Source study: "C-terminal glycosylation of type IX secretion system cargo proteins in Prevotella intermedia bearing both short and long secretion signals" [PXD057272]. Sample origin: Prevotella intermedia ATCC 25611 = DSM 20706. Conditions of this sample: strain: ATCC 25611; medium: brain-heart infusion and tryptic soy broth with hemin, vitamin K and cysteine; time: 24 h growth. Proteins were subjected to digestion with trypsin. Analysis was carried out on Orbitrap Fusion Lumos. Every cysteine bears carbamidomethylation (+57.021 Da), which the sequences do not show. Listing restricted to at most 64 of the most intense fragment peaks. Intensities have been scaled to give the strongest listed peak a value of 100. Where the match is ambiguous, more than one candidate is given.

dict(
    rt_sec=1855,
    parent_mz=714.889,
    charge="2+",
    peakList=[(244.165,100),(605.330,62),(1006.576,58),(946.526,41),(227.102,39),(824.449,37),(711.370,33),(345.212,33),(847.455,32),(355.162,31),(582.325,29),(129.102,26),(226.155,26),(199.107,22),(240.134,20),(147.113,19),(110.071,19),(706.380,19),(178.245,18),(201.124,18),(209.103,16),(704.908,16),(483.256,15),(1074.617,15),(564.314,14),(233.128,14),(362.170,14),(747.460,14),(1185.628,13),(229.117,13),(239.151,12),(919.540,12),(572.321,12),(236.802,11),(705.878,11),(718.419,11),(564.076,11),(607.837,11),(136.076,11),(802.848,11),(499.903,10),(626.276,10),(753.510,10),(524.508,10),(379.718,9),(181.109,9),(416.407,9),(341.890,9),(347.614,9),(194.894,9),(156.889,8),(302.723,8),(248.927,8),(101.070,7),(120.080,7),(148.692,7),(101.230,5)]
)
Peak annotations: {"y1 +K": 147.11, "y2 +P": 244.17, "y3 +T": 345.21, "y5 +PY": 605.33, "y6 +I": 718.42, "y7 +E": 847.46, "y8 +V": 946.53, "y9 +K": 1074.62, "b2 +[+26.0157]-AE": 227.10, "b3 +Q": 355.16, "b4 +K": 483.26, "b5 +V": 582.33, "b6 +E": 711.37, "b7 +I": 824.45, "b10 +PYT": 1185.63, "y1-H2O": 129.10, "y2-H2O": 226.16, "b5-H2O": 564.31, "a2": 199.11, "parent-H2O 2+": 705.88, "parent-NH3 2+": 706.38, "VE-CO internal": 201.12, "VE internal": 229.12, "PYT internal": 362.17, "immonium Q": 101.07, "immonium Y": 136.08}
Top candidate: [+26.0157]-AEQKVEIPYTPK (0.90)
Calculated monoisotopic mass: 1427.7660 Da
Bond coverage: 9 of 11
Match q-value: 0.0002
Order not fixed by the main ion series: A1-E2, P8-Y9